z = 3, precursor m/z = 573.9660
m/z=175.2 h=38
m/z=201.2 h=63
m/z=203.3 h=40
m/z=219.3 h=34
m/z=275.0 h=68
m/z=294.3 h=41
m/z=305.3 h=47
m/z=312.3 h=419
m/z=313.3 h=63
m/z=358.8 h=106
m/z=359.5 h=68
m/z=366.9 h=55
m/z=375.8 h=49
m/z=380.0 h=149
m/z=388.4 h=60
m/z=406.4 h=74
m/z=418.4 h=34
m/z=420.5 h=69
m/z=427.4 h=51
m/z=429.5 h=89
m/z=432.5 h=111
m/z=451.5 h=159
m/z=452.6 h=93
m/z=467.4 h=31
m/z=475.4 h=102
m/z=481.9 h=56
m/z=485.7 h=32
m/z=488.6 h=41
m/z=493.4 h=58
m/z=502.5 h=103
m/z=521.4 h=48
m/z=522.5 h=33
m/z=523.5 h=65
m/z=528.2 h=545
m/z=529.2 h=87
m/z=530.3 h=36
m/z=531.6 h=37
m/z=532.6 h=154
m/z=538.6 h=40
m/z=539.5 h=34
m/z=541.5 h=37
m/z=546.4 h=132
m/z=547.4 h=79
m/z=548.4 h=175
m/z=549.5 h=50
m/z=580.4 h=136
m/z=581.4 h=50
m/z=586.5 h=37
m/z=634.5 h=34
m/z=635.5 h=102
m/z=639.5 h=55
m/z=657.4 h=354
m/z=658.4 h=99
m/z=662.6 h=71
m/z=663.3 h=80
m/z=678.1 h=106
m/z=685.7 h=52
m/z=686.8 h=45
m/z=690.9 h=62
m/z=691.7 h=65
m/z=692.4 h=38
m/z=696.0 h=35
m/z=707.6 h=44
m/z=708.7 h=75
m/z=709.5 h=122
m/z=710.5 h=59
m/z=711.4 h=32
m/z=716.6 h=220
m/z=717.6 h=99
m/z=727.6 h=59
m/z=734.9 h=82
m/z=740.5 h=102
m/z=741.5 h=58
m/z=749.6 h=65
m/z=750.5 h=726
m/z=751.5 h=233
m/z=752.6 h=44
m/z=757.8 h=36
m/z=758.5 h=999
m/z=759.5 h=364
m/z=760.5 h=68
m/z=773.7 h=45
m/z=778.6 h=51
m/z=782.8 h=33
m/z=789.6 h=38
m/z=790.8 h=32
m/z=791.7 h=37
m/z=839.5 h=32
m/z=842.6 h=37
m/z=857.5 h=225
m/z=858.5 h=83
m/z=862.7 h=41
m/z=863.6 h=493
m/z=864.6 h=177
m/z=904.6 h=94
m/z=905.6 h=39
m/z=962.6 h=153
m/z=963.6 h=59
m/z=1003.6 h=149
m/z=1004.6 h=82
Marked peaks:
175.2,y1
312.3,y2
528.2,y4
657.4,y5
758.5,y6
380.0,y6++
857.5,y7
429.5,y7++
406.4,b1
493.4,b2
635.5,b4
750.5,b5
863.6,b6
432.5,b6++
962.6,b7
532.6,b8++
475.4,b2-H2O
546.4,b3-H2O
529.2,y4 isotope
658.4,y5 isotope
751.5,b5 isotope
759.5,y6 isotope
858.5,y7 isotope
864.6,b6 isotope
963.6,b7 isotope
Top candidate: (itraq8)-TSAADLVTETDHR, 99%
Molecular formula: C64[13C]7H118N21[15N]O27
Calculated monoisotopic mass: 1718.8742 Da
Precursor error: +1.1 ppm
Matched intensity: 56%
Order not fixed by the main ion series: T10-D11

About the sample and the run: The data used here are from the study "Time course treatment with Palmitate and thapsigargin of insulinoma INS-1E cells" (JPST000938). The specimen is from Rattus rattus. Conditions of this sample: material: INS-1E insulinoma cells; strain: INS-1E. Cleaved with trypsin. Acquisition: CID on LTQ Orbitrap Velos. Fragment tolerance: 0.5 m/z.